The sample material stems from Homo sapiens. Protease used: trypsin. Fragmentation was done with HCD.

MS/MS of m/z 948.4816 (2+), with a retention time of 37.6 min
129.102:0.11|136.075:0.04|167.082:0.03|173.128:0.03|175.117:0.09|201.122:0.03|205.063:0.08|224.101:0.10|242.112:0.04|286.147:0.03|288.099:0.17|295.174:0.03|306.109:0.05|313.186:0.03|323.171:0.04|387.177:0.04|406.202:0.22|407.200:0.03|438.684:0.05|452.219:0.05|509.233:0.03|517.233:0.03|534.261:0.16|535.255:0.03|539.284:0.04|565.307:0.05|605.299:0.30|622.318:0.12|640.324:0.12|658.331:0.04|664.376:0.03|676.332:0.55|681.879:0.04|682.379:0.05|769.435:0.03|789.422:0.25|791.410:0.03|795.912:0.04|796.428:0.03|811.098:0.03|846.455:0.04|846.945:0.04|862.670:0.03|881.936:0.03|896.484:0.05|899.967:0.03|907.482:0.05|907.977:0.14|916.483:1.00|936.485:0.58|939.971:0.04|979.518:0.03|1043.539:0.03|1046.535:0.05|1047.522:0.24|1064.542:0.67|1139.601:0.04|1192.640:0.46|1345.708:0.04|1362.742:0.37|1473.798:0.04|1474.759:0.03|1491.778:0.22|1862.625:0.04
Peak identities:
mz,ion
173.128,int(TV-28)
175.117,y1
201.122,int(TV)
205.063,b2
242.112,b3-64
288.099,b3-18
306.109,b3
406.202,y4
517.233,y5-17
534.261,y5
605.299,y6
640.324,b7-64
658.331,y7-18
676.332,y7
681.879,y13^2
682.379,y13^2 isotope
789.422,y8
846.455,y16^2
896.484,b9-64
916.483,precursor-64^2
936.485,y9
939.971,precursor-17^2
1046.535,y10-18
1047.522,y10-17
1064.542,y10
1192.640,y11
1345.708,y13-17
1362.742,y13
1474.759,y14-17
1491.778,y14
Top candidate: GM[Oxidation]TVEGLKQFIAAQGSSR - 99%
Error: -4.5 ppm; Protein: Bifunctional glutamate/proline--tRNA ligase (EPRS1, P07814); Protein positions: 465-482; Observed mass: 1894.949 Da; Residues the ladder does not order: G1-M2, G6-L7, G15-S17